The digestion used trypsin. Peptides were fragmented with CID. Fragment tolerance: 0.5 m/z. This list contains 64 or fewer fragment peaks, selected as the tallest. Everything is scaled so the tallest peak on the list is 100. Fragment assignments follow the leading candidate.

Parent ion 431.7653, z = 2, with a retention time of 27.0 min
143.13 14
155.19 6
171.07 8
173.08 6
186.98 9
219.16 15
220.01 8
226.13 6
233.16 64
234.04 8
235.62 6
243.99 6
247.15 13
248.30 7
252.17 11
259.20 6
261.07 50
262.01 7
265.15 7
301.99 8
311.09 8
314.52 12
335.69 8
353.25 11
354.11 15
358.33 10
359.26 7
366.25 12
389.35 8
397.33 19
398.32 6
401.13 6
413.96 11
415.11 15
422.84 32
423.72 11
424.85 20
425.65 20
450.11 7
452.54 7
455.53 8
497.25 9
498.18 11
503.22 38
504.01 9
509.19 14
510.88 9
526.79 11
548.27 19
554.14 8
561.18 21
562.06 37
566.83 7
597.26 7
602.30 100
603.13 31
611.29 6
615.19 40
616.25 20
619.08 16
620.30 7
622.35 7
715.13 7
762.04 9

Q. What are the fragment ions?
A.
- 602.30: y5
- 233.16: a2
- 261.07: b2
- 503.22: y4
- 422.84: p-H2O++
- 603.13: y5 isotope
- 366.25: y3
- 252.17: y2
- 358.33: y6++
- 497.25: b4
- 611.29: b5

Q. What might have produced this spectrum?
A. FLVHNVK[Label:13C(6)]
Conf.: secure
Other candidates: nothing close

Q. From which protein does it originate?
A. Large ribosomal subunit protein eL32 (Rpl32, P62911), residues 77 to 83.

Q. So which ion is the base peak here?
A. m/z 602.30 corresponds to y5, i.e. the last 5 residues (VHNVK), charge 1+.